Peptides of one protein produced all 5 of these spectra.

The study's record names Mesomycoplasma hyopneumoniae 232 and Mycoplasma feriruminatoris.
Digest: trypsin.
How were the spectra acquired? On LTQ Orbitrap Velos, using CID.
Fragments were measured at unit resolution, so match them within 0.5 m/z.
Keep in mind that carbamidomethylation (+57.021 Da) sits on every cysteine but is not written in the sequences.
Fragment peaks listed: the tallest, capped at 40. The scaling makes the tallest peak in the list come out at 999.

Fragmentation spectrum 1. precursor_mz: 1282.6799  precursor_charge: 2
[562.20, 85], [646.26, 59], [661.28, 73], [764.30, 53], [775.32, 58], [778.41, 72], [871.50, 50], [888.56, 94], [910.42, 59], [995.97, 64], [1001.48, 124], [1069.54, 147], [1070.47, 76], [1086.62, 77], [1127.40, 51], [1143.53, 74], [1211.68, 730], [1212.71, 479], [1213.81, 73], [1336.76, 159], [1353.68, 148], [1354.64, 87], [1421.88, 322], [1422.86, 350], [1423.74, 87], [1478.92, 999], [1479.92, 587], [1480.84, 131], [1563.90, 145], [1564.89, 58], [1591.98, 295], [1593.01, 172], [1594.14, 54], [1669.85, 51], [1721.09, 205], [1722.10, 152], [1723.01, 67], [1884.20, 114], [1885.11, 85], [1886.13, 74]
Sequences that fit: {"FYQNGAYELGPIPIINIVSEAQK": "99%"}
Matched peaks:
[562.20, 85] (y5), [646.26, 59] (?), [661.28, 73] (y6), [764.30, 53] (?), [775.32, 58] (?), [778.41, 72] (?), [871.50, 50] (y8-NH3), [888.56, 94] (y8), [910.42, 59] (?), [995.97, 64] (?), [1001.48, 124] (y9), [1069.54, 147] (b9-NH3), [1070.47, 76] (b9-NH3 isotope), [1086.62, 77] (b9), [1127.40, 51] (?), [1143.53, 74] (b10), [1211.68, 730] (y11), [1212.71, 479] (y11 isotope), [1213.81, 73] (?), [1336.76, 159] (b12-NH3), [1353.68, 148] (b12), [1354.64, 87] (b12 isotope), [1421.88, 322] (y13), [1422.86, 350] (?), [1423.74, 87] (?), [1478.92, 999] (y14), [1479.92, 587] (y14 isotope), [1480.84, 131] (?), [1563.90, 145] (b14), [1564.89, 58] (b14 isotope), [1591.98, 295] (y15), [1593.01, 172] (y15 isotope), [1594.14, 54] (?), [1669.85, 51] (?), [1721.09, 205] (y16), [1722.10, 152] (y16 isotope), [1723.01, 67] (?), [1884.20, 114] (y17), [1885.11, 85] (y17 isotope), [1886.13, 74] (?)

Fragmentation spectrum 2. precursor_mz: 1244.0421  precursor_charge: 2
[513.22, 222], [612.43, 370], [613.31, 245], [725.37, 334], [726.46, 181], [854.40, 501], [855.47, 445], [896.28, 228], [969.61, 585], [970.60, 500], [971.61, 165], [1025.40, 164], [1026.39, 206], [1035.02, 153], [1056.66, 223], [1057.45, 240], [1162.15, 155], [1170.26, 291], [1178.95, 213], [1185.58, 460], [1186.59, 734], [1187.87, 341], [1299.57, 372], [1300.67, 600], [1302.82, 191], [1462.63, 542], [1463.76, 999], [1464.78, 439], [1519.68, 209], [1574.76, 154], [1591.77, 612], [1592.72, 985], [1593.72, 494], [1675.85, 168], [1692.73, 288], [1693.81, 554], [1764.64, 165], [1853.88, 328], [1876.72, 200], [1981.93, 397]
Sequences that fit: {"IRQDVLEDSENYETCQSCQI": "99%"}
Matched peaks:
[513.22, 222] (b4), [612.43, 370] (b5), [613.31, 245] (?), [725.37, 334] (b6), [726.46, 181] (b6 isotope), [854.40, 501] (b7), [855.47, 445] (?), [896.28, 228] (y7), [969.61, 585] (b8), [970.60, 500] (?), [971.61, 165] (?), [1025.40, 164] (y8), [1026.39, 206] (?), [1035.02, 153] (?), [1056.66, 223] (b9), [1057.45, 240] (?), [1162.15, 155] (?), [1170.26, 291] (?), [1178.95, 213] (?), [1185.58, 460] (b10), [1186.59, 734] (?), [1187.87, 341] (y19^2+), [1299.57, 372] (b11), [1300.67, 600] (?), [1302.82, 191] (?), [1462.63, 542] (b12), [1463.76, 999] (?), [1464.78, 439] (?), [1519.68, 209] (?), [1574.76, 154] (b13-NH3), [1591.77, 612] (b13), [1592.72, 985] (?), [1593.72, 494] (?), [1675.85, 168] (b14-NH3), [1692.73, 288] (b14), [1693.81, 554] (?), [1764.64, 165] (?), [1853.88, 328] (?), [1876.72, 200] (?), [1981.93, 397] (?)

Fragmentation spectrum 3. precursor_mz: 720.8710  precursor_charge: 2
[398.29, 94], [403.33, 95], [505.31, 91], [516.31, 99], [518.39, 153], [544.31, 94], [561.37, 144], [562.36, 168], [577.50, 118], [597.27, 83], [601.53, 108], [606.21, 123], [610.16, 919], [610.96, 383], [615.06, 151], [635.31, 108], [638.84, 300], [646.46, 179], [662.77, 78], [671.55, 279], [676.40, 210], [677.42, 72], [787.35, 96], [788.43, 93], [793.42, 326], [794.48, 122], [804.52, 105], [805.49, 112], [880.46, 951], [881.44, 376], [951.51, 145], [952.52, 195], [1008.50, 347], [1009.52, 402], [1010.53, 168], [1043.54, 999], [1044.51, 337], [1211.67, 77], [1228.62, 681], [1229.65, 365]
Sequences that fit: {"VLGQYSFQELEK": "99%"}
Matched peaks:
[398.29, 94] (b4), [403.33, 95] (?), [505.31, 91] (?), [516.31, 99] (?), [518.39, 153] (y4), [544.31, 94] (b5-NH3), [561.37, 144] (b5), [562.36, 168] (?), [577.50, 118] (y9-H2O^2+), [597.27, 83] (?), [601.53, 108] (?), [606.21, 123] (?), [610.16, 919] (?), [610.96, 383] (?), [615.06, 151] (y10^2+), [635.31, 108] (?), [638.84, 300] (?), [646.46, 179] (y5), [662.77, 78] (?), [671.55, 279] (y11^2+), [676.40, 210] (?), [677.42, 72] (?), [787.35, 96] (?), [788.43, 93] (?), [793.42, 326] (y6), [794.48, 122] (y6 isotope), [804.52, 105] (?), [805.49, 112] (?), [880.46, 951] (y7), [881.44, 376] (y7 isotope), [951.51, 145] (?), [952.52, 195] (?), [1008.50, 347] (?), [1009.52, 402] (?), [1010.53, 168] (?), [1043.54, 999] (y8), [1044.51, 337] (y8 isotope), [1211.67, 77] (y10-NH3), [1228.62, 681] (y10), [1229.65, 365] (y10 isotope)

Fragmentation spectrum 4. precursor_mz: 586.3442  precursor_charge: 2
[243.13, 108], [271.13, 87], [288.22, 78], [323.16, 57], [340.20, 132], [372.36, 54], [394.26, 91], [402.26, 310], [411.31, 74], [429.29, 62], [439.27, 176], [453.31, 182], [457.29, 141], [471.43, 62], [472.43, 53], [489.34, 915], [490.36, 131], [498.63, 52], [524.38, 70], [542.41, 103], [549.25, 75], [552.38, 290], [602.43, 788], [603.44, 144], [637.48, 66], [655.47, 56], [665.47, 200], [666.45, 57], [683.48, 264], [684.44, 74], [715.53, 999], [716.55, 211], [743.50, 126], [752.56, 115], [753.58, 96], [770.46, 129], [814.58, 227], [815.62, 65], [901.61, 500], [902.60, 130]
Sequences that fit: {"GGGVSVLLSNLR": "99%"}
Matched peaks:
[243.13, 108] (a4), [271.13, 87] (b4), [288.22, 78] (y2), [323.16, 57] (?), [340.20, 132] (b5-H2O), [372.36, 54] (?), [394.26, 91] (?), [402.26, 310] (y3), [411.31, 74] (?), [429.29, 62] (a6), [439.27, 176] (b6-H2O), [453.31, 182] (?), [457.29, 141] (b6), [471.43, 62] (y4-H2O), [472.43, 53] (?), [489.34, 915] (y4), [490.36, 131] (y4 isotope), [498.63, 52] (?), [524.38, 70] (?), [542.41, 103] (a7), [549.25, 75] (?), [552.38, 290] (b7-H2O), [602.43, 788] (y5), [603.44, 144] (y5 isotope), [637.48, 66] (?), [655.47, 56] (a8), [665.47, 200] (b8-H2O), [666.45, 57] (?), [683.48, 264] (b8), [684.44, 74] (b8 isotope), [715.53, 999] (y6), [716.55, 211] (y6 isotope), [743.50, 126] (?), [752.56, 115] (b9-H2O), [753.58, 96] (?), [770.46, 129] (b9), [814.58, 227] (y7), [815.62, 65] (y7 isotope), [901.61, 500] (y8), [902.60, 130] (y8 isotope)

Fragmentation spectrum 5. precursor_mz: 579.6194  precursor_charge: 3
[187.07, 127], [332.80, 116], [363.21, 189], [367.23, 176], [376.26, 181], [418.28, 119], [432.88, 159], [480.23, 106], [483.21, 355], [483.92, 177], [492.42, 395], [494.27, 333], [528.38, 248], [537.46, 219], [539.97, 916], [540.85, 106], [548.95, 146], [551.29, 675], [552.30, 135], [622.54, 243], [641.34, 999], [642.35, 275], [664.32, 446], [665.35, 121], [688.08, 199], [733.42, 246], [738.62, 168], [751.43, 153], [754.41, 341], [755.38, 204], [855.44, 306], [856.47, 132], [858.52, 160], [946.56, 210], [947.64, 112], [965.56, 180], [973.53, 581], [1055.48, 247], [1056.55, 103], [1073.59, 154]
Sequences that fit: {"HVDQAISMTLFMTDK": "99%"}
Matched peaks:
[187.07, 127] (?), [332.80, 116] (b6^2+), [363.21, 189] (y3), [367.23, 176] (b7-H2O^2+), [376.26, 181] (b7^2+), [418.28, 119] (?), [432.88, 159] (b8-H2O^2+), [480.23, 106] (b4), [483.21, 355] (b9-H2O^2+), [483.92, 177] (?), [492.42, 395] (b9^2+), [494.27, 333] (y4), [528.38, 248] (y9-H2O^2+), [537.46, 219] (y9^2+), [539.97, 916] (b10-H2O^2+), [540.85, 106] (?), [548.95, 146] (b10^2+), [551.29, 675] (b5), [552.30, 135] (b5 isotope), [622.54, 243] (b11^2+), [641.34, 999] (y5), [642.35, 275] (y5 isotope), [664.32, 446] (b6), [665.35, 121] (b6 isotope), [688.08, 199] (b12^2+), [733.42, 246] (b7-H2O), [738.62, 168] (b13^2+), [751.43, 153] (b7), [754.41, 341] (y6), [755.38, 204] (y6 isotope), [855.44, 306] (y7), [856.47, 132] (y7 isotope), [858.52, 160] (?), [946.56, 210] (?), [947.64, 112] (?), [965.56, 180] (?), [973.53, 581] (?), [1055.48, 247] (y9-H2O), [1056.55, 103] (y9-H2O isotope), [1073.59, 154] (y9)

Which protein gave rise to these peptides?
Ribonucleoside-diphosphate reductase (nrdE, Q601P3, Mesomycoplasma hyopneumoniae).

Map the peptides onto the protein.
VLGQYSFQELEK (77-88), GGGVSVLLSNLR (205-216), FYQNGAYELGPIPIINIVSEAQK (638-660), HVDQAISMTLFMTDK (661-675), IRQDVLEDSENYETCQSCQI (701-720).

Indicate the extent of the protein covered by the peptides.
Residue count: 82 covered of 720 total (11%).